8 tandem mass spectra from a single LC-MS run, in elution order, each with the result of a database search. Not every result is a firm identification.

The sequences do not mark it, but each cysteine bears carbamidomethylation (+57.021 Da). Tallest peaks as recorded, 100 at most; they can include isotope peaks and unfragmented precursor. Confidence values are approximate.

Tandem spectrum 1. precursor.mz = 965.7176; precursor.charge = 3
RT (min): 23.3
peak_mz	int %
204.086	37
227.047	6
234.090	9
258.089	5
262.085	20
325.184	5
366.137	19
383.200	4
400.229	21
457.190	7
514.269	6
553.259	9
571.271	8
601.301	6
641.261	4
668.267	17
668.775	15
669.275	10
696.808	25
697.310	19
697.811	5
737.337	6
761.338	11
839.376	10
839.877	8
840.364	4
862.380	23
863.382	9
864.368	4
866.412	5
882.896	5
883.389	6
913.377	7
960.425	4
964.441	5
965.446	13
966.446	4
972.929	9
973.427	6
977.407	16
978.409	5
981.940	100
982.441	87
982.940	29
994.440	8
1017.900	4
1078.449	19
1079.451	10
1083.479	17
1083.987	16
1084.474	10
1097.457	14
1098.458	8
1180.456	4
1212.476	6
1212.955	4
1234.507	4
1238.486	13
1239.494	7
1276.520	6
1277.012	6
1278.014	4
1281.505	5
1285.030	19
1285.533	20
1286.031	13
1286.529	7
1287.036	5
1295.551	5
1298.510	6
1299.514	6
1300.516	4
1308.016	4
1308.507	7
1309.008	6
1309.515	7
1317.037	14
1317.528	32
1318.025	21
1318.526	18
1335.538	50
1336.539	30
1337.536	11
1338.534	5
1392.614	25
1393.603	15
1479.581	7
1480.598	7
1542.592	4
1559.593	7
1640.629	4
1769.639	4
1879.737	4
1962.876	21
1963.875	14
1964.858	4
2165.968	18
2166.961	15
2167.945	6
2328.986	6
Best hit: TCPLNM[Oxidation]QHQECGSPCTDTCSNPQR at M+1 (fairly confident)
Peak assignments:
| m/z | ion |
|---|---|
| 400.229 | y(3) |
| 514.269 | y(4) |
| 601.301 | y(5) |
| 761.338 | y(6) |
| 862.380 | y(7) |
| 977.407 | y(8) |
| 1078.449 | y(9) |
| 1238.486 | y(10) |
| 1335.538 | y(11) |
| 668.267 | y(11)(2+) |
| 1479.581 | y(13) |
| 1317.037 | y(22)(2+) |
| 262.085 | b(2) |
| 1559.593 | b(13) |
| 383.200 | y(3)-NH3 |
| 1317.528 | y(11)-H2O |
| 1285.030 | y(22)-CH4SO(2+) |
| 1308.016 | y(22)-H2O(2+) |
| 1308.507 | y(22)-NH3(2+) |
| 1542.592 | b(13)-NH3 |
| 234.090 | a(2) |
| 325.184 | internal-PLN |
| 737.337 | internal-PLNM[Oxidation]QH |
| 668.775 | y(11)(2+) M+1 |
| 669.275 | y(11)(2+) M+2 |
| 863.382 | y(7) M+1 |
| 978.409 | y(8) M+1 |
| 1079.451 | y(9) M+1 |
| 1239.494 | y(10) M+1 |
| 1285.533 | y(22)-CH4SO(2+) M+1 |
| 1286.031 | y(22)-CH4SO(2+) M+2 |
| 1286.529 | y(22)-CH4SO(2+) M+3 |
| 1309.008 | y(22)-NH3(2+) M+1 |
| 1309.515 | y(22)-NH3(2+) M+2 |
| 1318.526 | y(11)-H2O M+1 |
| 1336.539 | y(11) M+1 |
| 1337.536 | y(11) M+2 |
| 1338.534 | y(11) M+3 |

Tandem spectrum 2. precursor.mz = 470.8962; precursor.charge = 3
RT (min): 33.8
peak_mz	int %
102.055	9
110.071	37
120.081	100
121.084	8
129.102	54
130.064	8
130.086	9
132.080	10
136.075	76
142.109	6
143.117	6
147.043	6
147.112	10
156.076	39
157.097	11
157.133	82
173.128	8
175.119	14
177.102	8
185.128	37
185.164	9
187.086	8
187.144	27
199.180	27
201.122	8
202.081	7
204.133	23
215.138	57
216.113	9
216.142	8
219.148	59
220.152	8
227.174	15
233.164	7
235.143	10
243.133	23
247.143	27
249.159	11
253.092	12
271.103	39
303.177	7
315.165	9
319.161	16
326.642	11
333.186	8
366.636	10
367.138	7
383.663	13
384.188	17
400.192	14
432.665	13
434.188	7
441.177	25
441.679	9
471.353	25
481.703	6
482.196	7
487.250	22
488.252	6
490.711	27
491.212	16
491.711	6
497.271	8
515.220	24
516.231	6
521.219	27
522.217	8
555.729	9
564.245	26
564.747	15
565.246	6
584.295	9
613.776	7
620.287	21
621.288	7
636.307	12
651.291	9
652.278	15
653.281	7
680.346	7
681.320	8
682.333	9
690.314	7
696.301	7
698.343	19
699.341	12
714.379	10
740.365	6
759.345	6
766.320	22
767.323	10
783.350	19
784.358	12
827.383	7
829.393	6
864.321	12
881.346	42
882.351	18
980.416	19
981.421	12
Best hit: ALVFVDNHDN[Ammonia-loss]QR (leaning)
Peak assignments:
| m/z | ion |
|---|---|
| 175.119 | y(1) |
| 303.177 | y(2) |
| 400.192 | y(3) |
| 515.220 | y(4) |
| 652.278 | y(5) |
| 326.642 | y(5)(2+) |
| 766.320 | y(6) |
| 383.663 | y(6)(2+) |
| 881.346 | y(7) |
| 441.177 | y(7)(2+) |
| 980.416 | y(8) |
| 490.711 | y(8)(2+) |
| 564.245 | y(9)(2+) |
| 613.776 | y(10)(2+) |
| 185.128 | b(2) |
| 864.321 | y(7)-NH3 |
| 432.665 | y(7)-NH3(2+) |
| 481.703 | y(8)-H2O(2+) |
| 482.196 | y(8)-NH3(2+) |
| 555.729 | y(9)-NH3(2+) |
| 157.133 | a(2) |
| 110.071 | immonium H |
| 120.081 | immonium F |
| 121.084 | immonium F M+1 |
| 441.679 | y(7)(2+) M+1 |
| 491.212 | y(8)(2+) M+1 |
| 491.711 | y(8)(2+) M+2 |
| 564.747 | y(9)(2+) M+1 |
| 565.246 | y(9)(2+) M+2 |
| 653.281 | y(5) M+1 |
| 767.323 | y(6) M+1 |
| 882.351 | y(7) M+1 |
| 981.421 | y(8) M+1 |

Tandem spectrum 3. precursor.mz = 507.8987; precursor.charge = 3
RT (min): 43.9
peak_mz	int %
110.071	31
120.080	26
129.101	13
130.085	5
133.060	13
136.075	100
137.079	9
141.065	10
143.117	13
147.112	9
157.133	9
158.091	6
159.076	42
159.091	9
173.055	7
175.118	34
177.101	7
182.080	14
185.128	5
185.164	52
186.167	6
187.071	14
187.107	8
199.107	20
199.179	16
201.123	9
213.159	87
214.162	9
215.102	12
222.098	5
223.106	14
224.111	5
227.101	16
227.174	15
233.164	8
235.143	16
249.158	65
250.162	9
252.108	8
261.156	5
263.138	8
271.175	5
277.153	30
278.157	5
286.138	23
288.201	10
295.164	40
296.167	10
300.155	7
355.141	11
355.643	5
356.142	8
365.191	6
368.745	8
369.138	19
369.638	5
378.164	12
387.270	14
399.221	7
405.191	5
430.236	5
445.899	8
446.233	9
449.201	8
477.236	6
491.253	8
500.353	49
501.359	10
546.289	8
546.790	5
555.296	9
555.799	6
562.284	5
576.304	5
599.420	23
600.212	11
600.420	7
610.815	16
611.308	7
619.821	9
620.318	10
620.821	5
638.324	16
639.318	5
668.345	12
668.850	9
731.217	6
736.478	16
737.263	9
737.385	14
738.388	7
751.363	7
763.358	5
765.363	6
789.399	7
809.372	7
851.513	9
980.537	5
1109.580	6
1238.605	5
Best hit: IYVDAVINHM[Oxidation]CGN (tentative)
Peak assignments:
| m/z | ion |
|---|---|
| 133.060 | y(1) |
| 277.153 | b(2) |
| 491.253 | b(4) |
| 562.284 | b(5) |
| 173.055 | y(2)-NH3 |
| 731.217 | y(6)-NH3 |
| 249.158 | a(2) |
| 286.138 | internal-VDA |
| 365.191 | internal-INH |
| 378.164 | internal-YVD |
| 399.221 | internal-DAVI |
| 449.201 | internal-YVDA |
| 110.071 | immonium H |
| 136.075 | immonium Y |
| 137.079 | immonium Y M+1 |
| 250.162 | a(2) M+1 |
| 278.157 | b(2) M+1 |

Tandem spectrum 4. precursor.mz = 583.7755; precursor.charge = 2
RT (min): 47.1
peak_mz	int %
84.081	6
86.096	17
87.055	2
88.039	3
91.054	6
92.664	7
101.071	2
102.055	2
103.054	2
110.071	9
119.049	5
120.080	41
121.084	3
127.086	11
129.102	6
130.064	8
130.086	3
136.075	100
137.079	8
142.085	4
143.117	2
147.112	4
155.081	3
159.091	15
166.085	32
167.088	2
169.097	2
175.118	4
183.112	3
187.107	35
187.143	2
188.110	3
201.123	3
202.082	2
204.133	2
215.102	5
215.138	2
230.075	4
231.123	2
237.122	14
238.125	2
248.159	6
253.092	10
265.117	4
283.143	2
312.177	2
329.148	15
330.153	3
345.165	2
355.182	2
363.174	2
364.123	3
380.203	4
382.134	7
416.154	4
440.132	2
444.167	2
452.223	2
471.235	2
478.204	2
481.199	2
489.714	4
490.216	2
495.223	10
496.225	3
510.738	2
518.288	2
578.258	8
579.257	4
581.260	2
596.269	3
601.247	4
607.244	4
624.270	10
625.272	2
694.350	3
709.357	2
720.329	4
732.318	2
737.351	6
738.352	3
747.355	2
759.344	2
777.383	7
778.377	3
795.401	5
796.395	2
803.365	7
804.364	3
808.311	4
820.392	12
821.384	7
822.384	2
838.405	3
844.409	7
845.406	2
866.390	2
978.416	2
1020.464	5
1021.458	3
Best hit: AK[Carbamyl]HDELTYF (leaning); else [Carbamyl]-AKHDELTYF (doubtful)
These differ only in where the modification sits.
Peak assignments for the first candidate:
| m/z | ion |
|---|---|
| 166.085 | y(1) |
| 329.148 | y(2) |
| 380.203 | b(3) |
| 495.223 | b(4) |
| 624.270 | b(5) |
| 737.351 | b(6) |
| 838.405 | b(7) |
| 363.174 | b(3)-NH3 |
| 478.204 | b(4)-NH3 |
| 607.244 | b(5)-NH3 |
| 720.329 | b(6)-NH3 |
| 820.392 | b(7)-H2O |
| 821.384 | b(7)-NH3 |
| 709.357 | a(6) |
| 187.143 | internal-LT-CO |
| 215.138 | internal-LT |
| 237.122 | internal-TY-CO |
| 253.092 | internal-HD |
| 265.117 | internal-TY |
| 364.123 | internal-HDE-H2O |
| 382.134 | internal-HDE |
| 86.096 | immonium L/I |
| 88.039 | immonium D |
| 102.055 | immonium E |
| 110.071 | immonium H |
| 120.080 | immonium F |
| 136.075 | immonium Y |
| 121.084 | immonium F M+1 |
| 137.079 | immonium Y M+1 |
| 167.088 | y(1) M+1 |
| 238.125 | internal-TY-CO M+1 |
| 330.153 | y(2) M+1 |
| 496.225 | b(4) M+1 |
| 625.272 | b(5) M+1 |
| 738.352 | b(6) M+1 |
| 822.384 | b(7)-NH3 M+1 |

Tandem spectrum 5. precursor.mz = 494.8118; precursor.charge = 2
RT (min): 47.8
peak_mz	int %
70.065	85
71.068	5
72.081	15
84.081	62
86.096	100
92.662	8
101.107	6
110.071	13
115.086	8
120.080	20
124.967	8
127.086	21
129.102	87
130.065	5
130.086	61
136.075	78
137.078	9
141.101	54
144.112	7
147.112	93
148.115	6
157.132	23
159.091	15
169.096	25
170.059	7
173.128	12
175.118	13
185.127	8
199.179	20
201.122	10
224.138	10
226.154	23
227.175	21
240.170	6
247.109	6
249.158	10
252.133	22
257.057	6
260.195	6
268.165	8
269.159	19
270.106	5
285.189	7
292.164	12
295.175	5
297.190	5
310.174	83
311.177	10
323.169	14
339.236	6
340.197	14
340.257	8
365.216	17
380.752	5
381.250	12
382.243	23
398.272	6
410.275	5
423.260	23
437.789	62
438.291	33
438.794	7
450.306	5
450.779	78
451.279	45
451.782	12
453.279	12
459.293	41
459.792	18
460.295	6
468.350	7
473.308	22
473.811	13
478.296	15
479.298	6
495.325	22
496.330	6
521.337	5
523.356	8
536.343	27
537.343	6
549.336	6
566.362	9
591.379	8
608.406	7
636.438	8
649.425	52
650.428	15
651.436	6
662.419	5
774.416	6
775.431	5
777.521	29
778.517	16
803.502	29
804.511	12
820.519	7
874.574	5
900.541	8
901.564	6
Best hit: [Carbamyl]-APKLLIYK (tentative); else APK[Carbamyl]LLIYK (doubtful)
These differ only in where the modification sits.
Peak assignments for the first candidate:
| m/z | ion |
|---|---|
| 147.112 | y(1) |
| 310.174 | y(2) |
| 423.260 | y(3) |
| 536.343 | y(4) |
| 649.425 | y(5) |
| 777.521 | y(6) |
| 874.574 | y(7) |
| 437.789 | y(7)(2+) |
| 340.197 | b(3) |
| 453.279 | b(4) |
| 566.362 | b(5) |
| 129.102 | y(1)-H2O |
| 130.086 | y(1)-NH3 |
| 292.164 | y(2)-H2O |
| 380.752 | y(6)-NH3(2+) |
| 323.169 | b(3)-NH3 |
| 549.336 | b(5)-NH3 |
| 662.419 | b(6)-NH3 |
| 199.179 | internal-LL-CO |
| 226.154 | internal-PK |
| 227.175 | internal-LL |
| 339.236 | internal-PKL |
| 340.257 | internal-LLI |
| 468.350 | internal-KLLI |
| 70.065 | immonium P |
| 84.081 | immonium K-NH3 |
| 86.096 | immonium L/I |
| 101.107 | immonium K |
| 136.075 | immonium Y |
| 71.068 | immonium P M+1 |
| 137.078 | immonium Y M+1 |
| 148.115 | y(1) M+1 |
| 311.177 | y(2) M+1 |
| 438.291 | y(7)(2+) M+1 |
| 438.794 | y(7)(2+) M+2 |
| 537.343 | y(4) M+1 |
| 650.428 | y(5) M+1 |
| 651.436 | y(5) M+2 |

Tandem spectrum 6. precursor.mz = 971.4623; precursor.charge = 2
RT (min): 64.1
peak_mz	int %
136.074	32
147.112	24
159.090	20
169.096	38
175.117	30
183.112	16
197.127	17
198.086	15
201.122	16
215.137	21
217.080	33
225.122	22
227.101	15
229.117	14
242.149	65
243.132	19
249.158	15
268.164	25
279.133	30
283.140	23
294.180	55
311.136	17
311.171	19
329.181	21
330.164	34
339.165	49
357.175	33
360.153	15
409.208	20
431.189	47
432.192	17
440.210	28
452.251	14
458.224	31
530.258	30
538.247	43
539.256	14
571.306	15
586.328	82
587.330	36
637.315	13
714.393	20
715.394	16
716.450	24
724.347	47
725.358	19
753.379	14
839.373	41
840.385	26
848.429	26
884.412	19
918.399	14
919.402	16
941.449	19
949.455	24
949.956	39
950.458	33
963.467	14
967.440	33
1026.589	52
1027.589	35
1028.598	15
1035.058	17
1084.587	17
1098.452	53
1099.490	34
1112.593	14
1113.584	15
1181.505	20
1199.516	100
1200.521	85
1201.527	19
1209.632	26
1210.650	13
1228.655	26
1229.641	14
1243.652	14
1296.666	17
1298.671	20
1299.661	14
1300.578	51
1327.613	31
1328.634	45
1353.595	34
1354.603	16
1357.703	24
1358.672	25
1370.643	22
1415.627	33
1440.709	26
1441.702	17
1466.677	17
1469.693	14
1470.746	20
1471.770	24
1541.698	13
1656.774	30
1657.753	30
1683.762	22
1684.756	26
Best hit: LQSELK[Formyl]TM[Oxidation]QDSVEDFK (leaning); else LQSELKT[Formyl]M[Oxidation]QDSVEDFK (doubtful)
These differ only in where the modification sits.
Peak assignments for the first candidate:
| m/z | ion |
|---|---|
| 147.112 | y(1) |
| 294.180 | y(2) |
| 409.208 | y(3) |
| 538.247 | y(4) |
| 637.315 | y(5) |
| 724.347 | y(6) |
| 839.373 | y(7) |
| 967.440 | y(8) |
| 242.149 | b(2) |
| 329.181 | b(3) |
| 458.224 | b(4) |
| 571.306 | b(5) |
| 1353.595 | y(11)-H2O |
| 1466.677 | y(12)-H2O |
| 225.122 | b(2)-NH3 |
| 311.171 | b(3)-H2O |
| 440.210 | b(4)-H2O |
| 330.164 | internal-SEL |
| 1354.603 | y(11)-H2O M+1 |

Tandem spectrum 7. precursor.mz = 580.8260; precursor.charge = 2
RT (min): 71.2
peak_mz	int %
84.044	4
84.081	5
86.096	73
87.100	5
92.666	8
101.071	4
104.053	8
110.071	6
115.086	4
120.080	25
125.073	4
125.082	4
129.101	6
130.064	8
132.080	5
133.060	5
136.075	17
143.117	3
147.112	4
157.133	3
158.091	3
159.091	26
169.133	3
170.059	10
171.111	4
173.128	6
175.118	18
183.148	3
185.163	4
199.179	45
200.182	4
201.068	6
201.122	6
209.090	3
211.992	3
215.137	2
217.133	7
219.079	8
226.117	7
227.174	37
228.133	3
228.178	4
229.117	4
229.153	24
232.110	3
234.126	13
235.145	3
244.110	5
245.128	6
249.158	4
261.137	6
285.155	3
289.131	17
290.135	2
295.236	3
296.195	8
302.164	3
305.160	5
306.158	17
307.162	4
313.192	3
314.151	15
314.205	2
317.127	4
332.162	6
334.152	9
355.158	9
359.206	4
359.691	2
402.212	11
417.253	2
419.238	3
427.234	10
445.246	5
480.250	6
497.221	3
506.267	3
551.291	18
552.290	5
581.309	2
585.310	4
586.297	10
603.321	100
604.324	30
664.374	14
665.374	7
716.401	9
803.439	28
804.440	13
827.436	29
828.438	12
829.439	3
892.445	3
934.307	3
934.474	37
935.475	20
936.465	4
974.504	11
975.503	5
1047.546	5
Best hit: LLMSIPSPFR (confident)
Peak assignments:
| m/z | ion |
|---|---|
| 175.118 | y(1) |
| 419.238 | y(3) |
| 506.267 | y(4) |
| 603.321 | y(5) |
| 302.164 | y(5)(2+) |
| 716.401 | y(6) |
| 803.439 | y(7) |
| 934.474 | y(8) |
| 227.174 | b(2) |
| 445.246 | b(4) |
| 158.091 | y(1)-NH3 |
| 305.160 | y(2)-NH3 |
| 402.212 | y(3)-NH3 |
| 585.310 | y(5)-H2O |
| 586.297 | y(5)-NH3 |
| 427.234 | b(4)-H2O |
| 199.179 | a(2) |
| 417.253 | a(4) |
| 173.128 | internal-SI-CO |
| 201.068 | internal-MS-H2O |
| 201.122 | internal-SI |
| 217.133 | internal-LM-CO |
| 219.079 | internal-MS |
| 245.128 | internal-LM |
| 314.151 | internal-LMS-H2O |
| 332.162 | internal-LMS |
| 86.096 | immonium L/I |
| 104.053 | immonium M |
| 120.080 | immonium F |
| 87.100 | immonium L/I M+1 |
| 200.182 | a(2) M+1 |
| 228.178 | b(2) M+1 |
| 604.324 | y(5) M+1 |
| 804.440 | y(7) M+1 |
| 935.475 | y(8) M+1 |

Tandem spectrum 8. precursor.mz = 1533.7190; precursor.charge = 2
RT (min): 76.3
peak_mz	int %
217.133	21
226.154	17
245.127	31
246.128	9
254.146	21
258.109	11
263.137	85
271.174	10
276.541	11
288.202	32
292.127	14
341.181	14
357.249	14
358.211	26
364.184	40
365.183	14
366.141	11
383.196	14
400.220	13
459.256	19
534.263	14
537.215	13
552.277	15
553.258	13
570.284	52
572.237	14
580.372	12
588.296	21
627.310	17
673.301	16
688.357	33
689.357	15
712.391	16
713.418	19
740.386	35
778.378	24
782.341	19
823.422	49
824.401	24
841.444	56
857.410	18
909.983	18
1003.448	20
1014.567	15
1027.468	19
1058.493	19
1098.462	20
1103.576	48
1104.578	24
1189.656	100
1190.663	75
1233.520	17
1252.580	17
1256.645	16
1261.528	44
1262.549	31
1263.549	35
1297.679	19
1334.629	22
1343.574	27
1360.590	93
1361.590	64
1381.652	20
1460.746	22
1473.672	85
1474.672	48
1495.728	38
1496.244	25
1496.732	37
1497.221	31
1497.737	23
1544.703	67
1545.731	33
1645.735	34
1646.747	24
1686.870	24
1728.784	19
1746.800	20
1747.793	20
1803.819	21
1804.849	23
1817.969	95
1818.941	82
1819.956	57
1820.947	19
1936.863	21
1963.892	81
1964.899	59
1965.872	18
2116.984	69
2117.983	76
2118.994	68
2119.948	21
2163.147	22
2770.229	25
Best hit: KFDFQGTCNYVLATTGCPGVSTQGLTPF (fairly confident)
Peak assignments:
| m/z | ion |
|---|---|
| 263.137 | y(2) |
| 364.184 | y(3) |
| 1103.576 | y(11) |
| 824.401 | b(7) |
| 1098.462 | b(9) |
| 1261.528 | b(10) |
| 1360.590 | b(11) |
| 1473.672 | b(12) |
| 1544.703 | b(13) |
| 1645.735 | b(14) |
| 1746.800 | b(15) |
| 1803.819 | b(16) |
| 245.127 | y(2)-H2O |
| 459.256 | y(4)-H2O |
| 1343.574 | b(11)-NH3 |
| 1728.784 | b(15)-H2O |
| 1233.520 | a(10) |
| 254.146 | internal-PGV |
| 341.181 | internal-PGVS |
| 570.284 | internal-PGVSTQ |
| 246.128 | y(2)-H2O M+1 |
| 1104.578 | y(11) M+1 |
| 1361.590 | b(11) M+1 |
| 1474.672 | b(12) M+1 |
| 1646.747 | b(14) M+1 |
| 1747.793 | b(15) M+1 |

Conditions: The specimen is from Homo sapiens. Experimental condition: material: saliva. Protease for the digest: trypsin. The instrument in this experiment was Q Exactive; ions were fragmented by HCD.